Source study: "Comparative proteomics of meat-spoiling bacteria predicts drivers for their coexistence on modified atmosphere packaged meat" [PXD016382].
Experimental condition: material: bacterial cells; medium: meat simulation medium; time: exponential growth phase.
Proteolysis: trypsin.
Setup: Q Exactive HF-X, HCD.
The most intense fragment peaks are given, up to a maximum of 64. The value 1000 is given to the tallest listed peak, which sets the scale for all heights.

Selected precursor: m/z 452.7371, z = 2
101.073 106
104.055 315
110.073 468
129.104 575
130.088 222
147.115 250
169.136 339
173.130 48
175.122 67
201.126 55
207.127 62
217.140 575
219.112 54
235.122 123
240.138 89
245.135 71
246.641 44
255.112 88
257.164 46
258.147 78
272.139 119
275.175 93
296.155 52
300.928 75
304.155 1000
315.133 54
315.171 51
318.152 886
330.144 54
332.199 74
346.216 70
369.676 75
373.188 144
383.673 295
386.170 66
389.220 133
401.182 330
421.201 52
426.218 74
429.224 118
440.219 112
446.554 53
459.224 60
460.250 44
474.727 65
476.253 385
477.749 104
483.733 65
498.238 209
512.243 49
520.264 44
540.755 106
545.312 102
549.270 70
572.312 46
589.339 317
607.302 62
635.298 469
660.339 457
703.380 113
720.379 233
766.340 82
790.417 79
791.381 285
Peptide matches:
1. IMDAQAAGK | high, 99%
Modifications: none
Monoisotopic mass: 903.4484 Da
Precursor error: +12.4 ppm
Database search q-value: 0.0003
Measured neutral mass: 903.460 Da
What each peak is:
147.12	y1+
275.18	y3+
346.22	y4+
545.31	y6+
660.34	y7+
791.38	y8+
245.14	b2+
129.10	y1-H2O+
130.09	y1-NH3+
257.16	y3-H2O+
258.15	y3-NH3+
217.14	a2+
315.13	int DAQ
386.17	int DAQA
101.07	imm(Q)
104.06	imm(M)
Further peaks fit a co-eluting peptide: DREPHMLSGGQK, charge 3, m/z 452.23; its peaks: b2+ 272.14, y3+ 332.20, y4+ 389.22, b3+ 401.18, y5+ 476.25, b4+ 498.24, y6+ 589.34, b5+ 635.30, y7+ 720.38, b6+ 766.34